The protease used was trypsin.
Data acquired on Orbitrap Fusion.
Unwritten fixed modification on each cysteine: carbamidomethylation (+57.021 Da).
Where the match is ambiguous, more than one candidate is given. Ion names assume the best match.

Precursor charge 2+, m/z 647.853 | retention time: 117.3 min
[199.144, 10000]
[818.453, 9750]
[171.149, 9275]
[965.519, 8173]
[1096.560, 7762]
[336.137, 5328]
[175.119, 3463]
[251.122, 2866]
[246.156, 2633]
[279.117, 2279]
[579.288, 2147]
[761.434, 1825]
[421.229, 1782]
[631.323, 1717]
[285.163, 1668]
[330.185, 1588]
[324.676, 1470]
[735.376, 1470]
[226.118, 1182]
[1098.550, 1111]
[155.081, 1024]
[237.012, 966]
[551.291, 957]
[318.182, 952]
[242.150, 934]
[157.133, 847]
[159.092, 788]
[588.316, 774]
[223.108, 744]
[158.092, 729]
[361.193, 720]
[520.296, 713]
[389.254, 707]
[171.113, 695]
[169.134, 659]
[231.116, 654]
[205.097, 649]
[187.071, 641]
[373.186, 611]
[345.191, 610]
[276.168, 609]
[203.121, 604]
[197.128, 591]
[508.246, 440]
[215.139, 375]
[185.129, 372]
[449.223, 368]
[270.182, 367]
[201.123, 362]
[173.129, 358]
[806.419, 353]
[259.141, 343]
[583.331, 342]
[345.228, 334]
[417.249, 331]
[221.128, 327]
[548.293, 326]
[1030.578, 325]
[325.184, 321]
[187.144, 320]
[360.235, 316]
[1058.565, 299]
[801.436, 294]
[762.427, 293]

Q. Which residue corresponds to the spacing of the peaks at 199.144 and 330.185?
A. The difference is 131.041, which corresponds to methionine (M), residue mass 131.040.

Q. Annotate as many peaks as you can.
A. 175.119 = y1; 276.168 = y2; 551.291 = y5; 324.676 = y6++; 761.434 = y7; 818.453 = y8; 965.519 = y9; 1096.560 = y10; 199.144 = b2; 330.185 = b3; 801.436 = b8; 158.092 = y1-NH3; 259.141 = y2-NH3; 631.323 = y6-NH3; 171.149 = a2; 155.081 = int. PG; 171.113 = int. GL; 203.121 = int. VM-CO; 205.097 = int. FG; 226.118 = int. PGA; 231.116 = int. VM; 251.122 = int. MF-CO; 279.117 = int. MF; 318.182 = int. FGL; 336.137 = int. MFG; 373.186 = int. PGAF; 449.223 = int. MFGL

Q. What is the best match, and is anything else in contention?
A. VVMFGLPGAFTR (confident)

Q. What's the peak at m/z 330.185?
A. That peak, m/z 330.185, is b3: the first 3 residues (VVM), charge 1+.